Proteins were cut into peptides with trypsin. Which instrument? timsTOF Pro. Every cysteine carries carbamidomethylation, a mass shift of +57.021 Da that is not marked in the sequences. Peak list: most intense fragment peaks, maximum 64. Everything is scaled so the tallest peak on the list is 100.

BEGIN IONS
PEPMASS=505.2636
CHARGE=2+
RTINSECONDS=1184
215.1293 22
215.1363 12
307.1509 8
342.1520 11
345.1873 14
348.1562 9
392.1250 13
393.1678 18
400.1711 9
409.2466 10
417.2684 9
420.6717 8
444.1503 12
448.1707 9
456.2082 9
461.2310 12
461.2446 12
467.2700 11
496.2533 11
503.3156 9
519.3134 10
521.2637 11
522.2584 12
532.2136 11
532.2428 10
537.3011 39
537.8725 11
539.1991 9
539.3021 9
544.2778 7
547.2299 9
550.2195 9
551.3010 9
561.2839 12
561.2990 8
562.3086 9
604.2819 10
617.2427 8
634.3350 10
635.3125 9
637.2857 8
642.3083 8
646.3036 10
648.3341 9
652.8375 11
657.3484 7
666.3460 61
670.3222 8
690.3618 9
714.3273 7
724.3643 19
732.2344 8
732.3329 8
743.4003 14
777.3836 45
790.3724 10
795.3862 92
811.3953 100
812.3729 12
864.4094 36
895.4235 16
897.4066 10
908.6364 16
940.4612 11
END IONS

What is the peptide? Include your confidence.
TLEEAGYVK
Match confidence: 0.98
Could also be: none

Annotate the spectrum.
m/z 215.1363: b2
m/z 409.2466: y3
m/z 496.2533: precursor-H2O 2+
m/z 537.3011: y5
m/z 648.3341: y6-H2O
m/z 666.3460: y6
m/z 777.3836: y7-H2O
m/z 795.3862: y7

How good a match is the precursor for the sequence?
The expected m/z is 505.2637, making the error -0.1 ppm.

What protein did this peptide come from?
MarR-family transcriptional regulator (CCNA_03498, A0A0H3CBR3), residues 49 to 57.

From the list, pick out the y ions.
y3, y5, y6 and y7.